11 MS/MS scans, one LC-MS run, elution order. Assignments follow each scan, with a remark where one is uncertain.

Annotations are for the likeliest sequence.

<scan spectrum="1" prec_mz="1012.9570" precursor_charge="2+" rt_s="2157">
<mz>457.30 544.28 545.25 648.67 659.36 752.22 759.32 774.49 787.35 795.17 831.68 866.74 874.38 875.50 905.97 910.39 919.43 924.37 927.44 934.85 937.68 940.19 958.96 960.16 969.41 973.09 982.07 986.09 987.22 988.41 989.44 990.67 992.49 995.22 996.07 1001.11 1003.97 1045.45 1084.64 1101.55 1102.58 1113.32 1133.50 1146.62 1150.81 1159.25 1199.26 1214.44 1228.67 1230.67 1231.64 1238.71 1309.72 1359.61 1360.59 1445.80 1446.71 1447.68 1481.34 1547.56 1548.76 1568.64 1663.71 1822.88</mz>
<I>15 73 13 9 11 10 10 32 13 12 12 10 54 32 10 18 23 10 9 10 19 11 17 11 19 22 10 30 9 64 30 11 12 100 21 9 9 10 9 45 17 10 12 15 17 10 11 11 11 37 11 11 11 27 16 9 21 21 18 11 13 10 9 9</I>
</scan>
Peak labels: none made
Peptide call: none found

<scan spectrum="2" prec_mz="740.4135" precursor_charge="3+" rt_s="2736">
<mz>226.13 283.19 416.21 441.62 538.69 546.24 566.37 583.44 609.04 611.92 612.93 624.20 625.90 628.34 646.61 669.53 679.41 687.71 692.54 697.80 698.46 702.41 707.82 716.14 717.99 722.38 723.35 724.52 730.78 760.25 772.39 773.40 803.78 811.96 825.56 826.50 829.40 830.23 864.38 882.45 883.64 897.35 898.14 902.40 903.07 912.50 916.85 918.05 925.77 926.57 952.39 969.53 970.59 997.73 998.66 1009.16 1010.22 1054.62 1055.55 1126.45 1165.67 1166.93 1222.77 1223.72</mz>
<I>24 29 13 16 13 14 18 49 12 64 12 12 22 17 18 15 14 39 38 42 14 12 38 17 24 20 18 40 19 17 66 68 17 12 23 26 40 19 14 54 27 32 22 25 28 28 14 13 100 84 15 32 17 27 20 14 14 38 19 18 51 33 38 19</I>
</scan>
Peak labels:
- 416.21: y4
- 698.46: y6 +PK[Carbamidomethyl]
- 882.45: y8 +PS
- 969.53: y9 +S
- 1222.77: y12 +PGV
- 611.92: y12 2+
- 724.52: y14 2+ +PK
- 760.25: y15 2+ +A
- 803.78: y16 2+ +S
- 925.77: y18 2+ +PF
- 692.54: y20 3+ +PK
- 772.39: b8
- 997.73: b10 +PK
- 625.90: b13 2+ +PGV
- 669.53: b14 2+ +S
- 717.99: b15 2+ +P
- 902.40: b18 2+ +SPK[Carbamidomethyl]
- 883.64: y8 isotope
- 970.59: y9 isotope
- 998.66: b10 isotope
- 1223.72: y12 isotope
Peptide call: SGPKPFSAPKPGVSPSPK[Carbamidomethyl]PTAK, 40%

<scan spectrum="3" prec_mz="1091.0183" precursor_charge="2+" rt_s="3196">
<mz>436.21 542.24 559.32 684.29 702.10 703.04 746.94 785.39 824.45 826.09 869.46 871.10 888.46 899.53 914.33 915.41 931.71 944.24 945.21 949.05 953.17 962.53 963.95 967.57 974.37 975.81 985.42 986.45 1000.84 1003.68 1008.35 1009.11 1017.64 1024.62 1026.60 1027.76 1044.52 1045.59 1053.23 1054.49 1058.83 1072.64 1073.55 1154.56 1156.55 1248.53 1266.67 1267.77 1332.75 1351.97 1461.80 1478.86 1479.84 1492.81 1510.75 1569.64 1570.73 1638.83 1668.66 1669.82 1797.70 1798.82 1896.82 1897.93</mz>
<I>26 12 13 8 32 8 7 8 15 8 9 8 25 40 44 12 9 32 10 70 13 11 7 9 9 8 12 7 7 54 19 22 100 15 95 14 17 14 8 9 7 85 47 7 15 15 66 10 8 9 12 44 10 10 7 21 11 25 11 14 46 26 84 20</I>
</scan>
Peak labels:
- 1024.62: y8
- 1266.67: y10 +LE
- 1478.86: y12 +PD
- 1638.83: y13 +C[Carbamidomethyl]
- 888.46: y14 2+ +H
- 953.17: y15 2+ +E
- 542.24: b4
- 702.10: b5 +C[Carbamidomethyl]
- 914.33: b7 +PD
- 1156.55: b9 +LE
- 1569.64: b12 +RQE
- 785.39: b12 2+
- 1668.66: b13 +V
- 1797.70: b14 +E
- 899.53: b14 2+
- 1896.82: b15 +V
- 949.05: b15 2+
- 1461.80: y12-NH3
- 684.29: b5-H2O
- 826.09: b13-H2O 2+
- 703.04: b5 isotope
- 915.41: b7 isotope
- 1267.77: y10 isotope
- 1479.84: y12 isotope
- 1570.73: b12 isotope
- 1798.82: b14 isotope
- 1897.93: b15 isotope
Peptide call: FQEHC[Carbamidomethyl]PDLERQEVEVHK isolated at M+1, 99%
PTMs: carbamidomethylation on C5
Share of listed intensity explained: 48%
Backbone bonds with an ion: 10 of 16

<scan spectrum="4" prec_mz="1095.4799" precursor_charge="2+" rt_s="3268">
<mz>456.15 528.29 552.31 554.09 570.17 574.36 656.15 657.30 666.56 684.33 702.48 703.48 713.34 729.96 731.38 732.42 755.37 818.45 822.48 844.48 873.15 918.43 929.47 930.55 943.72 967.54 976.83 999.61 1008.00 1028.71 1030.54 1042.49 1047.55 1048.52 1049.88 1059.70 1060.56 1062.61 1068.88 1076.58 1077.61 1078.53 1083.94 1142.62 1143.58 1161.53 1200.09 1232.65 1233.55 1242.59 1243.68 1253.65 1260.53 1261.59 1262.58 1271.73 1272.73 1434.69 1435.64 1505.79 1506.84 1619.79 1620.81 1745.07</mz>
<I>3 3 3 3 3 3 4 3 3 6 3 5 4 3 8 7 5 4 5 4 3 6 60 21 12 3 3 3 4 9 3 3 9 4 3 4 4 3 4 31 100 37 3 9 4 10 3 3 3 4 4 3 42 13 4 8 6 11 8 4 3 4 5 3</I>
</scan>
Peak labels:
- 574.36: y5
- 703.48: y6 +E
- 929.47: y8 +PE
- 1028.71: y9 +V
- 1142.62: y10 +N
- 1271.73: y11 +E
- 1434.69: y12 +Y
- 1505.79: y13 +A
- 1619.79: y14 +N
- 943.72: y16 2+ +HE
- 570.17: b5
- 684.33: b6 +N
- 755.37: b7 +A
- 918.43: b8 +Y
- 1047.55: b9 +E
- 1161.53: b10 +N
- 1260.53: b11 +V
- 1253.65: y11-H2O
- 552.31: b5-H2O
- 1030.54: b9-NH3
- 1242.59: b11-H2O
- 1232.65: a11
- 930.55: y8 isotope
- 1048.52: b9 isotope
- 1261.59: b11 isotope
- 1272.73: y11 isotope
- 1435.64: y12 isotope
- 1506.84: y13 isotope
- 1620.81: y14 isotope
Peptide call: SSEHENAYENVPEEEGNVR isolated at M+1, 99%
PTMs: none
Share of listed intensity explained: 50%
Backbone bonds with an ion: 10 of 18
Protein: PDZK1-interacting protein 1 (PDZK1IP1, A0A8P0SYE2)

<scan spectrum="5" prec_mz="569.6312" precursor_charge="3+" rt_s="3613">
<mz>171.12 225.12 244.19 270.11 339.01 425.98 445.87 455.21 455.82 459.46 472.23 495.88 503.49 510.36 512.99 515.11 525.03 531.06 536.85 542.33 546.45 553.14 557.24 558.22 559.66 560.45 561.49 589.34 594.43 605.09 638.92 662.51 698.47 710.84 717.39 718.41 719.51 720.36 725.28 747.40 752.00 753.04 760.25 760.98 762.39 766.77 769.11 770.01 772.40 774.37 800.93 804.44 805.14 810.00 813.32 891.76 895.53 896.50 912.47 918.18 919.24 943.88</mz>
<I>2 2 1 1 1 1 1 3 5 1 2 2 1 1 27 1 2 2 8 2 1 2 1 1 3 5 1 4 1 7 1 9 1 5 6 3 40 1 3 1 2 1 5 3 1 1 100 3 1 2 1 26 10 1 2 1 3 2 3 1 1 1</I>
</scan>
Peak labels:
- 589.34: y4
- 717.39: y5 +Q
- 472.23: y7 2+ +LL
- 605.09: y9 2+ +AH[Carbamidomethyl]
- 662.51: y10 2+ +D
- 719.51: y11 2+ +N
- 769.11: y12 2+ +V
- 512.99: y12 3+
- 804.44: y13 2+ +A
- 536.85: y13 3+
- 171.12: b2 +VA
- 495.88: b9 2+
- 542.33: a6
- 718.41: y5 isotope
Peptide call: VAVNDAH[Carbamidomethyl]LLQYNHR, 70%

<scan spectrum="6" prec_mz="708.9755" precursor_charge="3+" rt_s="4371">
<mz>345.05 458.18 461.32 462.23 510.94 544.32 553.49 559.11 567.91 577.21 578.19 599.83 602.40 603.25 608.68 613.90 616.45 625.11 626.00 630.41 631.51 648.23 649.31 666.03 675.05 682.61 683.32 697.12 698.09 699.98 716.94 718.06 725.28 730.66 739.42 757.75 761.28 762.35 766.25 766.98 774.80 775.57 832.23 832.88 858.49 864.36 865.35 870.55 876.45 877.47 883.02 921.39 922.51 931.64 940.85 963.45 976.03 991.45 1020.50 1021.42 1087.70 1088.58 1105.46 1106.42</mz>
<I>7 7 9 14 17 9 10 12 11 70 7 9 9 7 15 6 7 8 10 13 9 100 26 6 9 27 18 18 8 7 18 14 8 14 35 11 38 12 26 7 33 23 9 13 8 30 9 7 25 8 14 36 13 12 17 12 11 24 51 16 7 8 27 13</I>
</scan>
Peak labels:
- 462.23: y4
- 577.21: y5 +D
- 648.23: y6 +A
- 761.28: y7 +L
- 876.45: y8 +D
- 991.45: y9 +D
- 1105.46: y10 +N
- 553.49: y10 2+
- 870.55: y16 2+
- 864.36: b7
- 921.39: b8 +G
- 461.32: b8 2+
- 1020.50: b9 +V
- 510.94: b9 2+
- 567.91: b10 2+ +N
- 625.11: b11 2+ +D
- 739.42: b13 2+ +DL
- 774.80: b14 2+ +A
- 883.02: b16 2+ +DT
- 940.85: b17 2+ +D
- 976.03: b18 2+ +A
- 858.49: y8-H2O
- 616.45: b11-H2O 2+
- 578.19: y5 isotope
- 649.31: y6 isotope
- 865.35: b7 isotope
- 877.47: y8 isotope
- 922.51: b8 isotope
- 1021.42: b9 isotope
- 1106.42: y10 isotope
Peptide call: [Carbamidomethyl]-GDRSEDFGVNDDLADTDAR, 45%; alternatively GD[Carbamidomethyl]RSEDFGVNDDLADTDAR, 10%; alternatively GDRSE[Carbamidomethyl]DFGVNDDLADTDAR, 5%
The site of the modification is ambiguous.

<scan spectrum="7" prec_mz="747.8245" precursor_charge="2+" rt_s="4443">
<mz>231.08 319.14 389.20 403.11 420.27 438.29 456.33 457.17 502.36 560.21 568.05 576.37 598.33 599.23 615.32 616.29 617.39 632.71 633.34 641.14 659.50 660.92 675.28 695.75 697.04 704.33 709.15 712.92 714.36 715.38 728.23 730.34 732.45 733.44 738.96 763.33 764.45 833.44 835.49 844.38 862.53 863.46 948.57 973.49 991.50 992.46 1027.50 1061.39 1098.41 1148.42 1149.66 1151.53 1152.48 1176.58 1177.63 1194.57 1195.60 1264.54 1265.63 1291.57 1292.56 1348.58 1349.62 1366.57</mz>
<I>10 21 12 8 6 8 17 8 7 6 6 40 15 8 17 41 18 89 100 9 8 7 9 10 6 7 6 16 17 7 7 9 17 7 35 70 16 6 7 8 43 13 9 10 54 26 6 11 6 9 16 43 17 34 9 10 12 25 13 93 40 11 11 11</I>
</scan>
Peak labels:
- 319.14: y3 +N[Deamidated]GK
- 456.33: y4 +H
- 616.29: y5 +C[Carbamidomethyl]
- 763.33: y6 +F
- 862.53: y7 +V
- 991.50: y8 +E
- 1151.53: y9 +C[Carbamidomethyl]
- 576.37: y9 2+
- 1264.54: y10 +L
- 632.71: y10 2+
- 231.08: b2 +TE
- 633.34: b5 +LC[Carbamidomethyl]E
- 732.45: b6 +V
- 1176.58: b9 +FC[Carbamidomethyl]H
- 1291.57: b10 +N[Deamidated]
- 1348.58: b11 +G
- 438.29: y4-H2O
- 598.33: y5-H2O
- 844.38: y7-H2O
- 973.49: y8-H2O
- 615.32: b5-H2O
- 714.36: b6-H2O
- 704.33: a6
- 738.96: precursor-H2O 2+
- 617.39: y5 isotope
- 733.44: b6 isotope
- 764.45: y6 isotope
- 863.46: y7 isotope
- 992.46: y8 isotope
- 1152.48: y9 isotope
- 1177.63: b9 isotope
- 1265.63: y10 isotope
- 1292.56: b10 isotope
- 1349.62: b11 isotope
Peptide call: TELC[Carbamidomethyl]EVFC[Carbamidomethyl]HN[Deamidated]GK, 99%
PTMs: carbamidomethylation on C4, carbamidomethylation on C8 and deamidation on N10
Share of listed intensity explained: 79%
Backbone bonds with an ion: 10 of 11
Protein: Glutathione hydrolase (GGT1, A0A8P0P4U8)

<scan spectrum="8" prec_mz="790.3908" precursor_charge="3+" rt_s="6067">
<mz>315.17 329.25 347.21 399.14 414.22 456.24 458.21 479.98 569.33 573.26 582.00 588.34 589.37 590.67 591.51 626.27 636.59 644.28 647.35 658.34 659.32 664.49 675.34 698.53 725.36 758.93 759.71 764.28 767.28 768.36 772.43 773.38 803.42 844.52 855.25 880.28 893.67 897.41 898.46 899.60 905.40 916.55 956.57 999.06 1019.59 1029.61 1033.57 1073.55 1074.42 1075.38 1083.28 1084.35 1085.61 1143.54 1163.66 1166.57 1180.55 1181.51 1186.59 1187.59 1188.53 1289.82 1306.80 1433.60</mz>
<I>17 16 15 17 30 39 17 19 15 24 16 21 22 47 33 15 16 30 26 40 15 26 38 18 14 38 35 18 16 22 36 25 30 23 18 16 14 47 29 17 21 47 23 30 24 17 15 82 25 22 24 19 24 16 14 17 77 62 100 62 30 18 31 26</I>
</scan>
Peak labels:
- 399.14: y3 +SHR
- 456.24: y4 +G
- 569.33: y5 +L
- 768.36: y7 +AQ
- 897.41: y8 +E
- 1180.55: y11 +PSV
- 590.67: y11 2+
- 647.35: y12 2+ +L
- 855.25: y16 2+
- 458.21: b4
- 658.34: b6 +AE
- 844.52: b7 +W
- 479.98: b9 2+ +GG
- 1073.55: b10 +D
- 1186.59: b11 +L
- 582.00: y11-H2O 2+
- 659.32: b6 isotope
- 898.46: y8 isotope
- 1074.42: b10 isotope
- 1181.51: y11 isotope
- 1187.59: b11 isotope
Peptide call: RVDSAEWGGDLPSVEAQLGSHR isolated at M+3, 98%
PTMs: none
Share of listed intensity explained: 44%
Backbone bonds with an ion: 11 of 21
Protein: Plectin (PLEC, A0A8I3N0L9)

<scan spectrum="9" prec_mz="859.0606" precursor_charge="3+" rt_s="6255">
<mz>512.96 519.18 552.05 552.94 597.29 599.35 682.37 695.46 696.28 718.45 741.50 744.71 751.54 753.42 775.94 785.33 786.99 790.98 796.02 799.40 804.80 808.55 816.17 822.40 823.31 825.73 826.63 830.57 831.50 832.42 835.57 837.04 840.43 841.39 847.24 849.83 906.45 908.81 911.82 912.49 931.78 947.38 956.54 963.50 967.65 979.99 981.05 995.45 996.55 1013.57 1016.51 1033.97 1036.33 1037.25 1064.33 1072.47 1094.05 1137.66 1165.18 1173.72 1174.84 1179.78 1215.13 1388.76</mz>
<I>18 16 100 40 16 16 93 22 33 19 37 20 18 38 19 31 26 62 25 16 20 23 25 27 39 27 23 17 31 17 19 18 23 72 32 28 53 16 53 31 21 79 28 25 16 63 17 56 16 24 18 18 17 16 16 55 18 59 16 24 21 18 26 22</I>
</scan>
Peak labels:
- 519.18: y5
- 682.37: y6 +Y
- 753.42: y7 +A
- 995.45: y9 +EI
- 956.54: y17 2+
- 1013.57: y18 2+ +N
- 1064.33: y19 2+ +T
- 1137.66: y20 2+ +F
- 741.50: b12 2+
- 790.98: b13 2+ +V
- 911.82: b15 2+ +EI
- 947.38: b16 2+ +A
- 1072.47: b18 2+ +YS
- 1179.78: b20 2+ +DV
- 1215.13: b21 2+ +A
- 996.55: y9 isotope
Peptide call: [Carbamidomethyl]-DEFTNTC[Carbamidomethyl]PSDKEVEIAYSDVAK, 35%; alternatively D[Carbamidomethyl]EFTNTC[Carbamidomethyl]PSDKEVEIAYSDVAK, 20%; alternatively DE[Carbamidomethyl]FTNTC[Carbamidomethyl]PSDKEVEIAYSDVAK, 15%
The site of the modification is ambiguous.

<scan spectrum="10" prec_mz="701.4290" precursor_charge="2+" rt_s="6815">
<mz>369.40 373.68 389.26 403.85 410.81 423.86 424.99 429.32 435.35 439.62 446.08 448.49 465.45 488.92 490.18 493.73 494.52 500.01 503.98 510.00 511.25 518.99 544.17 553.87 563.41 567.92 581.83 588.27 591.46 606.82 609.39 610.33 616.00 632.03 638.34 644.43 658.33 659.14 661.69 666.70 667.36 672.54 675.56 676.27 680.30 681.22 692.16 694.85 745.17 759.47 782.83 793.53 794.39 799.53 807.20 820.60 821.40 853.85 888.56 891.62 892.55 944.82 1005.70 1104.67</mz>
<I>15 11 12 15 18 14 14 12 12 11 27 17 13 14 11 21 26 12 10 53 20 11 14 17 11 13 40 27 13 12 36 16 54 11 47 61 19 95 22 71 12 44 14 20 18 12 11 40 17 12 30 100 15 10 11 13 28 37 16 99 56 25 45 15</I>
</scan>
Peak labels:
- 446.08: y4
- 793.53: y7 +PLH
- 892.55: y8 +V
- 1005.70: y9 +L
- 1104.67: y10 +V
- 609.39: b6
- 591.46: b6-H2O
- 610.33: b6 isotope
- 794.39: y7 isotope
Peptide call: PSLVLVPLHTTPK, 60%

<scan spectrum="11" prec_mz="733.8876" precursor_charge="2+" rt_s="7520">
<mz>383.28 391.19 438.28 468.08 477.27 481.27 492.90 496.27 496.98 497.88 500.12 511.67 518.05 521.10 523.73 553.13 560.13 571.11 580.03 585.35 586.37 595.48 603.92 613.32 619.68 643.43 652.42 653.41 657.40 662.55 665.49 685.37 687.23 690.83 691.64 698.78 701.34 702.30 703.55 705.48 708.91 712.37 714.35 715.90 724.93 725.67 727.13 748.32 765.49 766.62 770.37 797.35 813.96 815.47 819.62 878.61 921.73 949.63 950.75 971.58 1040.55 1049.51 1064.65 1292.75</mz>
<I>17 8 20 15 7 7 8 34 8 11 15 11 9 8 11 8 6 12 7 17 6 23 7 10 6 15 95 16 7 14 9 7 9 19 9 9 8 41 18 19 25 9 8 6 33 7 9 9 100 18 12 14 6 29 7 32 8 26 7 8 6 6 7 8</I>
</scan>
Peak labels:
- 383.28: y3 +AHR
- 496.27: y4 +L
- 595.48: y5 +V
- 652.42: y6 +G
- 765.49: y7 +I
- 878.61: y8 +I
- 949.63: y9 +A
- 1064.65: y10 +D
- 705.48: y13 2+ +TDE
- 702.30: b7
- 815.47: b8 +I
- 971.58: b10 +GV
- 1292.75: b13 +LAH
- 500.12: b5-H2O
- 797.35: b8-H2O
- 724.93: precursor-H2O 2+
- 653.41: y6 isotope
- 766.62: y7 isotope
- 950.75: y9 isotope
Peptide call: GTDEDAIIGVLAHR, 99%
PTMs: none
Share of listed intensity explained: 55%
Backbone bonds with an ion: 10 of 13
Protein: Annexin (ANXA4, A0A8C0P162)

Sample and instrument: The specimen is from Canis lupus familiaris. EVs from conditioned medium isolated by differential ultracentrifugation (143,000 x g); reduced, alkylated, trypsin-digested with deoxycholate, Strata-X cleanup; nano-LC C18 5–50% acetonitrile gradient on Orbitrap Elite. The sample: strain: MDCK; material: extracellular vesicles from conditioned medium; medium: MEM with 5% exosome-depleted FBS; extract: ultracentrifugation pellet, tryptic digest. The proteins underwent trypsin digestion. The mass spectrometer was LTQ Orbitrap Elite. Fragments were measured at unit resolution, so match them within 0.5 m/z.